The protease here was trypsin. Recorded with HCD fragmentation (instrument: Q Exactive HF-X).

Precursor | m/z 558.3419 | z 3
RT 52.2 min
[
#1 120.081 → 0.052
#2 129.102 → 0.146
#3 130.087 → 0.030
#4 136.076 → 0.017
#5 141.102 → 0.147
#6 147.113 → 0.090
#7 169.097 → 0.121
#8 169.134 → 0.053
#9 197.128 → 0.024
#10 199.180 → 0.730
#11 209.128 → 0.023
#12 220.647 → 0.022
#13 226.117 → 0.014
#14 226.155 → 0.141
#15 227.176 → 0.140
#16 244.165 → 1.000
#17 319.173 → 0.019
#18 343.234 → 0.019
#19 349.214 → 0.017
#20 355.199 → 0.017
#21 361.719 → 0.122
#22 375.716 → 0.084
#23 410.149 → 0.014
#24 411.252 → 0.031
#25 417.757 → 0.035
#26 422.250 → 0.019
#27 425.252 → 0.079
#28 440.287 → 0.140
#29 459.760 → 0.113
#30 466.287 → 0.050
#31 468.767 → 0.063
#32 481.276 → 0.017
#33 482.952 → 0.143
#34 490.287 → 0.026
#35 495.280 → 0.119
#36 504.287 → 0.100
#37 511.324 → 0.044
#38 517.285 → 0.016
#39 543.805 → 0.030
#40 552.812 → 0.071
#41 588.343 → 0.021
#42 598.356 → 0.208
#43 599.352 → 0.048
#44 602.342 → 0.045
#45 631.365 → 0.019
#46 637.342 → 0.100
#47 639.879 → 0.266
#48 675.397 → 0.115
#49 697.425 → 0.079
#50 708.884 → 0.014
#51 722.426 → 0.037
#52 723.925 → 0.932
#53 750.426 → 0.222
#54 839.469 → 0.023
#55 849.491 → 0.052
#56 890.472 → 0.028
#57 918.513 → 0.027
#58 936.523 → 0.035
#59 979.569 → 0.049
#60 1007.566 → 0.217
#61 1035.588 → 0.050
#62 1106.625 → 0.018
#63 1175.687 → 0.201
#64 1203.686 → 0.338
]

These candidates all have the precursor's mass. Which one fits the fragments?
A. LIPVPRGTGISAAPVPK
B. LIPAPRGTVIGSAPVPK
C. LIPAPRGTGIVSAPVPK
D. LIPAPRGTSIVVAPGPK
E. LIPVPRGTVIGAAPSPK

C

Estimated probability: 0.99
Identified fragments: 129.102 [y1-H2O] | 130.087 [y1-NH3] | 141.102 [int(PA-CO)] | 147.113 [y1] | 169.097 [int(PA)] | 169.134 [int(PV-CO)] | 197.128 [int(PV)] | 199.180 [a2] | 220.647 [y4++] | 226.155 [y2-H2O] | 227.176 [b2] | 244.165 [y2] | 343.234 [y3] | 349.214 [y7++] | 355.199 [int(VSAP)] | 422.250 [int(PAPR)] | 440.287 [y4] | 482.952 [y15+++] | 511.324 [y5] | 598.356 [y6] | 631.365 [y13-NH3++] | 639.879 [y13++] | 675.397 [y14++] | 697.425 [y7] | 723.925 [y15++]